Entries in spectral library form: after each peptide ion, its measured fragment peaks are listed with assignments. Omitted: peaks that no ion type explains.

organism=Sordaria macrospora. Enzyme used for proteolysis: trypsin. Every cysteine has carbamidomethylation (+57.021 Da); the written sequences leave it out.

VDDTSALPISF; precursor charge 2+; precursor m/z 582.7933
86.097	37	immonium L/I
120.081	49	immonium F
166.086	100	y1
183.149	67	LP-28 internal
187.108	4	a2
201.122	7	IS internal
211.144	55	LP internal
215.102	5	b2
217.081	6	DT internal
235.107	5	y2-18
242.112	5	TSA-18 internal
253.118	95	y2
260.122	4	TSA internal
272.160	8	SAL internal
280.164	4	PIS-18 internal
286.101	6	DTS-18 internal
298.176	25	PIS internal
304.111	4	DTS internal
332.108	7	DDT internal
375.150	5	DTSA internal
431.171	4	b4
463.255	42	y4
571.240	12	b6-18
576.338	6	y5
589.245	19	b6
684.316	15	b7-18
702.324	14	b7
Certainty: near certain

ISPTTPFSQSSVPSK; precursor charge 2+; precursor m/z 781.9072
120.081	6	immonium F
129.102	3	y1-18
147.113	4	y1
171.113	5	PT-28 internal
173.129	5	a2
181.097	13	PT-18 internal
185.091	5	SP internal
199.108	10	PT internal
201.123	5	b2
234.144	5	y2
282.144	30	PTT-18 internal
300.155	6	PTT internal
313.187	3	y3-18
331.197	44	y3
430.265	3	y4
460.220	2	PFSQ internal
482.259	5	b5-18
517.296	3	y5
532.273	10	y10(2+)
547.248	3	PFSQS internal
573.792	13	y11-18(2+)
582.799	6	y11(2+)
604.332	6	y6
681.848	22	y13(2+)
725.366	2	y14(2+)
819.420	10	y8
966.487	7	y9
1045.532	3	y10-18
1063.541	100	y10
1164.587	24	y11
1265.641	10	y12
1362.688	8	y13
Certainty: near certain

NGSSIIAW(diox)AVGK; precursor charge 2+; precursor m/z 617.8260
87.055	9	a1
129.102	18	y1-18
144.077	10	a2
147.113	12	y1
155.044	5	b2-17
172.071	42	b2
173.128	5	SI-28 internal
201.123	5	SI internal
204.134	27	y2
241.093	16	b3-18
242.076	6	b3-17
259.103	15	b3
290.112	8	AW(diox) internal
303.202	13	y3
328.125	24	b4-18
329.110	5	b4-17
346.134	5	b4
361.149	17	AW(diox)A internal
374.238	11	y4
403.197	5	IAW(diox) internal
441.210	5	b5-18
460.218	8	AW(diox)AV internal
474.230	15	IAW(diox)A internal
575.281	10	y5-17
592.304	17	y5
663.343	81	y6
776.430	100	y7
889.510	38	y8
976.544	36	y9
1063.565	10	y10
Certainty: very likely